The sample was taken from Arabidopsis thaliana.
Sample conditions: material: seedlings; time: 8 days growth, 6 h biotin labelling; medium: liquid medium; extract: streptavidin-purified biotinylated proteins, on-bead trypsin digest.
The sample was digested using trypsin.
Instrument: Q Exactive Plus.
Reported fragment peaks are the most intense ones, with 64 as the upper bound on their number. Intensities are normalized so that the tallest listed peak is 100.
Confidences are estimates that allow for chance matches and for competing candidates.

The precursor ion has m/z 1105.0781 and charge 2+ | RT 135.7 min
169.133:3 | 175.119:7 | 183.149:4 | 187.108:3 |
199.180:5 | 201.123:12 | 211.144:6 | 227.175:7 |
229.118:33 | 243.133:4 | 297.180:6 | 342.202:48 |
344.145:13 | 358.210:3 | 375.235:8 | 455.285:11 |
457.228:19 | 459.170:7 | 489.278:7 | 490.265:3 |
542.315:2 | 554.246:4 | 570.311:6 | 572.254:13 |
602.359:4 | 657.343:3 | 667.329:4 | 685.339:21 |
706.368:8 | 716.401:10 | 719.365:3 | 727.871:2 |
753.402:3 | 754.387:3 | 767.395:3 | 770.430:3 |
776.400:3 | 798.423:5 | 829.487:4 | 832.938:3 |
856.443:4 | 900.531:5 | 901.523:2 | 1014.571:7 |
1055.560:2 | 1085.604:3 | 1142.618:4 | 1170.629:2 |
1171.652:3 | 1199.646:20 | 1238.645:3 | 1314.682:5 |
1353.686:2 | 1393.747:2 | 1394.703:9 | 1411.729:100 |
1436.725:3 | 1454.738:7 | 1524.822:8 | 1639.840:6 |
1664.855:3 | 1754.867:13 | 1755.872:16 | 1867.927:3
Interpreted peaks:
* 175.119 = y1+ +R
* 375.235 = y3+ +SL
* 489.278 = y4+ +N
* 602.359 = y5+ +L
* 716.401 = y6+ +N
* 829.487 = y7+ +L
* 900.531 = y8+ +A
* 1014.571 = y9+ +N
* 1085.604 = y10+ +A
* 1142.618 = y11+ +G
* 1199.646 = y12+ +G
* 1314.682 = y13+ +D
* 1411.729 = y14+ +P
* 706.368 = y14++
* 1524.822 = y15+ +L
* 1639.840 = y16+ +D
* 1754.867 = y17+ +D
* 1867.927 = y18+ +I
* 229.118 = b2+ +DI
* 342.202 = b3+ +L
* 455.285 = b4+ +I
* 570.311 = b5+ +D
* 685.339 = b6+ +D
* 798.423 = b7+ +L
* 358.210 = y3-NH3+
* 1394.703 = y14-NH3+
* 754.387 = y15-NH3++
* 667.329 = b6-H2O+
* 201.123 = a2+
* 542.315 = a5+
* 657.343 = a6+
* 770.430 = a7+
* 183.149 = internal LP-CO
* 199.180 = internal IL-CO
* 211.144 = internal LP
* 227.175 = internal IL
* 344.145 = internal IDD
* 457.228 = internal LIDD
* 1755.872 = y17+ isotope
ID: DILIDDLPDGGANALNLNSLR
Chance of being right: 99%
Also possible: none close
Modified residues: none
Mass error: +1.4 ppm
Share of listed intensity explained: 83%
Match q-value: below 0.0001
Precursor neutral mass: 2208.142 Da